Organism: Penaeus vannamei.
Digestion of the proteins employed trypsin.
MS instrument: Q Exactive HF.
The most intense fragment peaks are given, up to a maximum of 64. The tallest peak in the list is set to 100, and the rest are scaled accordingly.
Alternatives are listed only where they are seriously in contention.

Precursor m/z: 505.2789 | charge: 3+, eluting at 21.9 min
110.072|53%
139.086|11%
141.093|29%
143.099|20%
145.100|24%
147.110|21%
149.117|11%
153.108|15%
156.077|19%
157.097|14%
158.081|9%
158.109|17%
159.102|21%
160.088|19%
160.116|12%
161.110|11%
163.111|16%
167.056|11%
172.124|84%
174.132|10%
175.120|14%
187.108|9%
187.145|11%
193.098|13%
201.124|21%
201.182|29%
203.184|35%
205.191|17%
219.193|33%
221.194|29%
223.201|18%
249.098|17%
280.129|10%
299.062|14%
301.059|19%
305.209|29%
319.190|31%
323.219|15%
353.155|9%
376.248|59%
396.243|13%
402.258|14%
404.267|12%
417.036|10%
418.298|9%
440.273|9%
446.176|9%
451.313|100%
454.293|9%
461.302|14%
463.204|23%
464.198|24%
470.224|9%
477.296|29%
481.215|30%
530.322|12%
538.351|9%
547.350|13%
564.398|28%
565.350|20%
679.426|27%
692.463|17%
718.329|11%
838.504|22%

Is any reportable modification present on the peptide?
Yes, it has an iTRAQ 8-plex tag on K11.

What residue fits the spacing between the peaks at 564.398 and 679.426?
For a gap of 115.028, the match is aspartate (D), with residue mass 115.027.

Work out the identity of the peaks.
* 451.31 = y1
* 564.40 = y2
* 679.43 = y3
* 353.16 = b3
* 481.22 = b4
* 249.10 = b2-17
* 463.20 = b4-18
* 718.33 = b7-18
* 470.22 = int PASVD
* 110.07 = immonium H
* 305.21 = cleaved tag

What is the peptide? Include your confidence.
QHSQPASVDLK(+304.21) (prob. 99%)